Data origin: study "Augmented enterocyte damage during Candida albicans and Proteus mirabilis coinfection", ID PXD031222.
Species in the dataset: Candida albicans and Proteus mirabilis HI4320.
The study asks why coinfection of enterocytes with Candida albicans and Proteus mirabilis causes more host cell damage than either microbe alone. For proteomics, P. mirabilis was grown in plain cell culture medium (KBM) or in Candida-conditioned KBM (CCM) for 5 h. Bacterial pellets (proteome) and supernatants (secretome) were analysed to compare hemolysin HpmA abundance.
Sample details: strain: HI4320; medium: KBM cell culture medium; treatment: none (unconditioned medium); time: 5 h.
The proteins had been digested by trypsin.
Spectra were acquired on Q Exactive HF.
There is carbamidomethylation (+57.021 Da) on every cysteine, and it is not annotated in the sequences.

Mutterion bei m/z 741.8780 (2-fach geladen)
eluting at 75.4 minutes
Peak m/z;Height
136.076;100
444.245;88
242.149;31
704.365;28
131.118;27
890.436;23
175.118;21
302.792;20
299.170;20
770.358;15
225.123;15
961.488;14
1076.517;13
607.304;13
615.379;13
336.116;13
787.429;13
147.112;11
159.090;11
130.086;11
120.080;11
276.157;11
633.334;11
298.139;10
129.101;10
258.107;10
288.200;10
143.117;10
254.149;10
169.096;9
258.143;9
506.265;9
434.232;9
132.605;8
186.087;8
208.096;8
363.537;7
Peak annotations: 147.11 (y_1); 276.16 (y_2); 444.25 (y_4); 607.30 (y_5); 770.36 (y_6); 242.15 (b_2); 299.17 (b_3); 129.10 (y_1-H2O); 130.09 (y_1-NH3); 258.14 (y_2-H2O); 225.12 (b_2-NH3); 169.10 (internal PA); 186.09 (internal QG); 298.14 (internal PAE); 136.08 (immonium Y)
Likeliest peptide: LQGIDSVYYPAEK
Est. probability: 0.99
Alternatives: -
Modifications: none
Intensity explained: 55%
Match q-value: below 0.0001
Source protein: Possible zinc-binding dehydrogenase (PMI3630, B4EX29)
Position in protein: 263-275
Protein's organism: Proteus mirabilis
Measured neutral mass: 1481.741 Da